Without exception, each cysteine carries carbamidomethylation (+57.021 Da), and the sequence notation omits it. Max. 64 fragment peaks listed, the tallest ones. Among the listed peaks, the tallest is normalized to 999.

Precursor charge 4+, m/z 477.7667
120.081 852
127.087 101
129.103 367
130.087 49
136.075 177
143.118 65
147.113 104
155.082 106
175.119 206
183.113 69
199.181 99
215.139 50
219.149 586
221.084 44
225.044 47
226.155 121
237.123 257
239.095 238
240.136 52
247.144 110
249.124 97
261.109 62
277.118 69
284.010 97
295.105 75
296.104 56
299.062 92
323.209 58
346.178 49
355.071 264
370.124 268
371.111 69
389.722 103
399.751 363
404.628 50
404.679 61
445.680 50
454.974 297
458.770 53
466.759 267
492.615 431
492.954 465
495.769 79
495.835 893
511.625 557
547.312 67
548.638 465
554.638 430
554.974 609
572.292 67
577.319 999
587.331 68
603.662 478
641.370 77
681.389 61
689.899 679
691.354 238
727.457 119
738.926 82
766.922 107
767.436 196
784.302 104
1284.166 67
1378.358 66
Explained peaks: 577.32: y(10)++, 641.37: y(11)++ +K, 689.90: y(12)++ +P, 492.62: y(13)+++ +P, 511.63: y(14)+++ +G, 554.64: y(15)+++ +E, 603.66: y(16)+++ +F, 247.14: b(2) +VF, 681.39: y(12)-NH3++, 219.15: a(2), 120.08: F immonium, 554.97: y(15)+++ isotope
Likeliest peptide: VFEGPPKPEEPLKRSVV 0.90
Modifications: none; Calculated monoisotopic mass: 1907.0516 Da; Error: -7.3 ppm; Backbone bonds with an ion: 7 of 16; From protein: Neutral cholesterol ester hydrolase 1 (NCEH1, Q6PIU2); Protein's organism: Homo sapiens; Residues whose order the peaks leave open: P8-V17

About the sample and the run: The sample derives from Homo sapiens. Acquired with HCD fragmentation.